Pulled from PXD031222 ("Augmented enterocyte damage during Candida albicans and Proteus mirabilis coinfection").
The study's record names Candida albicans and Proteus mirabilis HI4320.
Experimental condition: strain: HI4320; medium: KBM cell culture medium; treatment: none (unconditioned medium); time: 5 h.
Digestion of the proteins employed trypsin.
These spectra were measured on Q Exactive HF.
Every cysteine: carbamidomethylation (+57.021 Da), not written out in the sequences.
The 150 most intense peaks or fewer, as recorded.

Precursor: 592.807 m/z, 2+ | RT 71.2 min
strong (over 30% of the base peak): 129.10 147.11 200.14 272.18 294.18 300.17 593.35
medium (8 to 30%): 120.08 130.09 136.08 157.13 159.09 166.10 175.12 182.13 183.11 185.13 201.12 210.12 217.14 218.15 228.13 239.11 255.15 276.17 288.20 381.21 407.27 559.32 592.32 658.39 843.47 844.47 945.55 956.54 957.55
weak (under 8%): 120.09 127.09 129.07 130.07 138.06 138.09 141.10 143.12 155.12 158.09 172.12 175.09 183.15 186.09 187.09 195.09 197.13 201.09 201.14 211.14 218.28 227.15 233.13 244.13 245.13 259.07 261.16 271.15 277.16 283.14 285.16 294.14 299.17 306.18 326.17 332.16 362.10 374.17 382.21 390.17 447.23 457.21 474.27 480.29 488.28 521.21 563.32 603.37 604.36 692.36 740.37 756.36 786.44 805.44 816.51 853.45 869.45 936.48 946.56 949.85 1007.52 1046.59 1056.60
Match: IAM(+15.99)LEMVYAK - 80%; else IAMLEM(+15.99)VYAK - 20%
Assignments for the first candidate:
  147.11 y(1)
  218.15 y(2)
  381.21 y(3)
  480.29 y(4)
  740.37 y(6)
  853.45 y(7)
  185.13 b(2)
  332.16 b(3)
  129.10 y(1)-H2O
  130.09 y(1)-NH3
  200.14 y(2)-H2O
  201.12 y(2)-NH3
  936.48 y(8)-CH4SO
  1007.52 y(9)-CH4SO
  157.13 a(2)
  136.08 imm(Y)
  201.14 y(2)-H2O iso1